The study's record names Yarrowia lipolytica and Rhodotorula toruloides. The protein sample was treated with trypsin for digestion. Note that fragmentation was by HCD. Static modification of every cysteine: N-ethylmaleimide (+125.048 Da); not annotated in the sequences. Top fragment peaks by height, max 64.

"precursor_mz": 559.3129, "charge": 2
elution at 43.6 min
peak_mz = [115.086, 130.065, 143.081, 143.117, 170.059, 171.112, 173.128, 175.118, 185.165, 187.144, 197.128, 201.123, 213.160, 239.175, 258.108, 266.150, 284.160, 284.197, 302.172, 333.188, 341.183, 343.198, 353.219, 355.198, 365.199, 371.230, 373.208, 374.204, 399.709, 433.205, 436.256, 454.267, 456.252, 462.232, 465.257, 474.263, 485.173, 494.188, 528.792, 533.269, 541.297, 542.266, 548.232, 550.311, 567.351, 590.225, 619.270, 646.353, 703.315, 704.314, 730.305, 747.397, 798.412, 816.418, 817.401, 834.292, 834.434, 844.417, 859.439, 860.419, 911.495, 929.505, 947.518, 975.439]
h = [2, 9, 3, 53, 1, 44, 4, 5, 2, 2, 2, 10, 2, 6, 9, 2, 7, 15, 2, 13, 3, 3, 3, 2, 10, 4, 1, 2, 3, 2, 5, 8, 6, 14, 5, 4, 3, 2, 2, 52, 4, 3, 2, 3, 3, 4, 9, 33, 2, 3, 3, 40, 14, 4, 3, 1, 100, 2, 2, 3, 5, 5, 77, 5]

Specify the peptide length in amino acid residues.
Number of residues: 11.

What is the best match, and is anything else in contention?
AVLSTIAEGTR (confident)

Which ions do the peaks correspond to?
143.12: a2
171.11: b2
173.13: LS-CO internal
175.12: y1
185.17: VL-CO internal
201.12: LS internal
213.16: VL internal
258.11: AEG internal
284.16: LST-H2O internal
284.20: b3
302.17: LST internal
333.19: y3
353.22: b4-H2O
365.20: y7-H2O(2+)
371.23: b4
373.21: STIA internal
374.20: y7(2+)
454.27: b5-H2O
462.23: y4
465.26: y9-H2O(2+)
474.26: y9(2+)
533.27: y5
550.31: parent-H2O(2+)
567.35: b6-H2O
646.35: y6
747.40: y7
816.42: y8-H2O
817.40: y8-NH3
834.43: y8
929.51: y9-H2O
947.52: y9

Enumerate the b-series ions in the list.
b2, b3 and b4.

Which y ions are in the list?
y1, y3, y4, y5, y6, y7, y8 and y9.